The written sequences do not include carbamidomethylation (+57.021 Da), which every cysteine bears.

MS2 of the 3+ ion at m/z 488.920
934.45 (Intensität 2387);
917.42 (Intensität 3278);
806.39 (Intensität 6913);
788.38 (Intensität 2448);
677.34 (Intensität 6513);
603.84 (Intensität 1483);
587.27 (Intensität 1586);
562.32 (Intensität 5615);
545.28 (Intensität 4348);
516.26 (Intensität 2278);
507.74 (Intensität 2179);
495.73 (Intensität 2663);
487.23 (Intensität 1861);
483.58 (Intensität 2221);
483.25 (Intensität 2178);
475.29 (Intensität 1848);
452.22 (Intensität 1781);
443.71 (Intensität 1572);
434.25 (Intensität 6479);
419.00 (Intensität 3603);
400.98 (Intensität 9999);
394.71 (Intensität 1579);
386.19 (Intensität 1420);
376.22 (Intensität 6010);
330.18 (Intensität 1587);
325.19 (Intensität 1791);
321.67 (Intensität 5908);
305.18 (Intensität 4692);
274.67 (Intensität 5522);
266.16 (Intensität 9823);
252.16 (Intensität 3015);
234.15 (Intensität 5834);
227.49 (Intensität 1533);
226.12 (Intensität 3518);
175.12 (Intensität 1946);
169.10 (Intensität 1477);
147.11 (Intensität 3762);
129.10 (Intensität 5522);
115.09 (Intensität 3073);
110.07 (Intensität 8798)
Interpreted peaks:
- 266.16: b2
- 110.07: immonium H
- 806.39: y8
- 677.34: y7
- 434.25: b4
- 376.22: y4
- 321.67: b6-NH3++
- 234.15: y2
- 562.32: y6
- 129.10: y1-H2O
- 305.18: y3
- 545.28: b10++
- 147.11: y1
- 226.12: int(PQ)
- 917.42: y9-NH3
- 495.73: b9++
- 788.38: y8-H2O
- 934.45: y9
- 516.26: y10++
- 483.58: precursor-NH3+++ M+1
- 507.74: y10-NH3++
- 483.25: precursor-NH3+++
- 487.23: b9-NH3++
- 475.29: y5
- 452.22: b8++
- 330.18: b6++
- 394.71: b7++
- 443.71: b8-NH3++
- 169.10: int(PA)
- 386.19: b7-NH3++
Peptide: HKPAPQEDSVAASK 99%
Mods: none
Elemental formula: C62H101N19O22
Calculated mass: 1463.7369 Da
Bond coverage: 11 of 13
Protein: Lipase maturation factor 2 (LMF2, A1L504)
Protein positions: 669-682
Taxon: Bos taurus
Observed mass: 1463.738 Da

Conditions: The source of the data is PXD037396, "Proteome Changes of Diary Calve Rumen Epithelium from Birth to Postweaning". The specimen is from Bos taurus. The sample: strain: Holstein; material: rumen epithelium. Proteolytic enzyme: trypsin. Note that the data were acquired on Q Exactive HF with HCD fragmentation.